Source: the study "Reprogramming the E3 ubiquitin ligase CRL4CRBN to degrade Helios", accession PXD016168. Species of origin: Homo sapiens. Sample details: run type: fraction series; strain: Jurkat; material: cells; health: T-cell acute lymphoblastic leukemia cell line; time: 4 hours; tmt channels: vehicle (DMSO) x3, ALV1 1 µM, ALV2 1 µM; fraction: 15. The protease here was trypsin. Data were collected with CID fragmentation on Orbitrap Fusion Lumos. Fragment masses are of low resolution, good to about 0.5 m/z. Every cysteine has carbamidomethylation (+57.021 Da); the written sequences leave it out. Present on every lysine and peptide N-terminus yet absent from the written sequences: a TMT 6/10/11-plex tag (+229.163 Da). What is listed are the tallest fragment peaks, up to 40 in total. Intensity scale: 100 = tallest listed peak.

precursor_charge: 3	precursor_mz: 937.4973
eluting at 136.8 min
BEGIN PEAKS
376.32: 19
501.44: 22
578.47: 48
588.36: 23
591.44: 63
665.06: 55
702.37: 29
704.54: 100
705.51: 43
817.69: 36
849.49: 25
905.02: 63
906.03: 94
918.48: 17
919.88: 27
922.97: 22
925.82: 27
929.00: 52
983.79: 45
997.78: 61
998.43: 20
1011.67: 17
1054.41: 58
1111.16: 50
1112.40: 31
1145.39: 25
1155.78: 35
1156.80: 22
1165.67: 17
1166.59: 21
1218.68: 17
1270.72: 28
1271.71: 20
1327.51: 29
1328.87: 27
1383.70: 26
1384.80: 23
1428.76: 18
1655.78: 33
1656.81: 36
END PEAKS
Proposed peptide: TAADNFSTQYVLDGSGHILSQK
Probability: 0.99
Competing matches: n/a
Intensity explained: 64%
Backbone bonds with an ion: 14 of 21
From protein: PMS1 protein homolog 1 (PMS1, P54277)
Position in protein: 112-133
Organism: Homo sapiens
Marked peaks:
376.32: y1
578.47: y9++
588.36: b4
591.44: y3
665.06: b10++
702.37: b5
704.54: y4
705.51: y4 M+1
817.69: y5
849.49: b6
918.48: b7-H2O
929.00: b16++
997.78: b17++
1011.67: y7
1054.41: b18++
1145.39: b20-H2O++
1155.78: y9
1156.80: y9 M+1
1165.67: b9
1270.72: y10
1271.71: y10 M+1
1383.70: y11
1384.80: y11 M+1
1655.78: b13
1656.81: b13 M+1